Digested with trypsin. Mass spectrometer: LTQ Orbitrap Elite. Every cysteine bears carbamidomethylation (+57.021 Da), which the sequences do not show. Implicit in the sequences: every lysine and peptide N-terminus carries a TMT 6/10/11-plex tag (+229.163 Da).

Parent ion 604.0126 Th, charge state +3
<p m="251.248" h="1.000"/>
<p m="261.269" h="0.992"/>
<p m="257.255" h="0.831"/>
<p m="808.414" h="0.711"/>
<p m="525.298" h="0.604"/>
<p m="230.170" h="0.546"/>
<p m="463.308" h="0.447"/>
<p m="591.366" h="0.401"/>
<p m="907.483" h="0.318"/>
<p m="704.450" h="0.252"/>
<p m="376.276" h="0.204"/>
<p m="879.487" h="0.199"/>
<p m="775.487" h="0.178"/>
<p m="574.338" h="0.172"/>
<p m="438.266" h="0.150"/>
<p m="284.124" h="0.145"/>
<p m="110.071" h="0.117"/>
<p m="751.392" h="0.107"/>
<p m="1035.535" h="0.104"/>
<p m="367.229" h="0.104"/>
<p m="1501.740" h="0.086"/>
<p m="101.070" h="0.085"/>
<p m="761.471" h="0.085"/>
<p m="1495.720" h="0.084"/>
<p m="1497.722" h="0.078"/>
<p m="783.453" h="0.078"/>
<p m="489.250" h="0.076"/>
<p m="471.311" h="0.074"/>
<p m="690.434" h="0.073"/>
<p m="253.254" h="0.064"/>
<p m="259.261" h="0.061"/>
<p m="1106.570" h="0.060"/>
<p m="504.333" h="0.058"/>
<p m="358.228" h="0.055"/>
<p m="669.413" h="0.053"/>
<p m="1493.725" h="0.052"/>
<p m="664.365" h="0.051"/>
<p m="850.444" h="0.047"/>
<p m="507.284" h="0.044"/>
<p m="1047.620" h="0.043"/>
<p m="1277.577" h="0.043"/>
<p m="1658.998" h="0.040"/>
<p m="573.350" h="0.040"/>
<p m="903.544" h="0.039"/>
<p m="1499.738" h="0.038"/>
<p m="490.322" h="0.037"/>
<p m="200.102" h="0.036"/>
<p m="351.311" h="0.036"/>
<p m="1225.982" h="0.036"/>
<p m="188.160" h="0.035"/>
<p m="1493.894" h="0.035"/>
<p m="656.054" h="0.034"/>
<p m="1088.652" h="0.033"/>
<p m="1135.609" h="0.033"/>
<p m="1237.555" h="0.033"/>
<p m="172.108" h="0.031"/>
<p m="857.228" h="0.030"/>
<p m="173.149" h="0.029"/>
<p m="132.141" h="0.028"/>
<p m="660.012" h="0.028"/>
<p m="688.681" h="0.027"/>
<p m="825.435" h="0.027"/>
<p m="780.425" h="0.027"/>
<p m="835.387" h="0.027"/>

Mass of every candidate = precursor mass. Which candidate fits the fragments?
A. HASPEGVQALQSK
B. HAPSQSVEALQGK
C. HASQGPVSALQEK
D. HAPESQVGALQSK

A
b and y ion matches: 14 for A, 3 for B, 4 for C and 11 for D.

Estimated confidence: confident, 99%
Assignments: 808.414 b(6), 525.298 b(3), 230.170 tag ion, 463.308 y(2), 591.366 y(3), 907.483 b(7), 704.450 y(4), 376.276 y(1), 879.487 a(7), 775.487 y(5), 574.338 y(3)-NH3, 438.266 b(2), 284.124 internal PEG, 110.071 imm(H), 751.392 b(5), 1035.535 b(8), 367.229 b(1), 101.070 imm(Q), 1106.570 b(9), 507.284 b(3)-H2O, 573.350 y(3)-H2O, 903.544 y(6), 200.102 internal QA, 172.108 internal QA-CO, 780.425 a(6)
Further peaks fit a co-eluting peptide: QLPTNHQASLNK, charge 3, m/z 603.68; its peaks: 471.311 b(2), 490.322 y(2), 669.413 b(4), 690.434 y(4), 761.471 y(5), 783.453 b(5)